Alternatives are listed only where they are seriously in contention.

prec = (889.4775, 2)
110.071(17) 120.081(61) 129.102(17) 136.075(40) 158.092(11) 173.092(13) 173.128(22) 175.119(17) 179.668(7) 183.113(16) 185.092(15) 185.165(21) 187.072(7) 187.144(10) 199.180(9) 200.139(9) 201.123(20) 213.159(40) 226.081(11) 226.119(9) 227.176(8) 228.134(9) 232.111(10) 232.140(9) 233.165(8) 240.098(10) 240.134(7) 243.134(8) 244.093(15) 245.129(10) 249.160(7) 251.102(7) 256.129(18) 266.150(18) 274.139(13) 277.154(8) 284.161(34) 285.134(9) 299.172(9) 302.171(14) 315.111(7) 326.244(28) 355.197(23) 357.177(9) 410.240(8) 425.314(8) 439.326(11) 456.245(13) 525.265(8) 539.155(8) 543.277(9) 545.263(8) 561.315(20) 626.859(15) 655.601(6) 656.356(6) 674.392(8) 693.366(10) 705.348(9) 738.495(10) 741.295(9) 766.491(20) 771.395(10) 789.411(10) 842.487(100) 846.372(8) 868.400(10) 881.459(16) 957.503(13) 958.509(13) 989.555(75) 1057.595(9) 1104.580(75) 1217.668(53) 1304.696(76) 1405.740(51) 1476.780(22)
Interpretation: VTTATSLDFPALSWLR
Posterior probability: 0.99
Alternative assignments: none
Theoretical neutral mass: 1776.9410 Da | Backbone bonds with an ion: 10 of 15 | Protein's organism: Glycine max | Precursor neutral mass: 1776.940 Da | Specificity: one end was not made by the enzyme
Explained peaks: 842.487 [y7] | 1104.580 [y9] | 989.555 [y8] | 120.081 [imm F] | 1217.668 [y10] | 1405.740 [y12] | 284.161 [b3-H2O] | 355.197 [b4-H2O] | 1476.780 [y13] | 173.128 [a2] | 201.123 [b2] | 561.315 [y4] | 256.129 [internal-TTA-H2O] | 175.119 [y1] | 183.113 [b2-H2O] | 302.171 [b3] | 173.092 [internal-TA] | 274.139 [internal-TTA] | 456.245 [b5-H2O] | 158.092 [y1-NH3] | 245.129 [internal-FP] | 771.395 [b8-H2O] | 543.277 [b6-H2O] | 674.392 [y5] | 656.356 [b7-H2O]

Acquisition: Recorded for this sample: organism: Glycine max; material: soybean protein isolate; extract: alkaline extraction, acid precipitation, soluble at pH 7.2, ultrafiltration 3 kDa. The protease used was trypsin. Instrument: Orbitrap Exploris 480, HCD.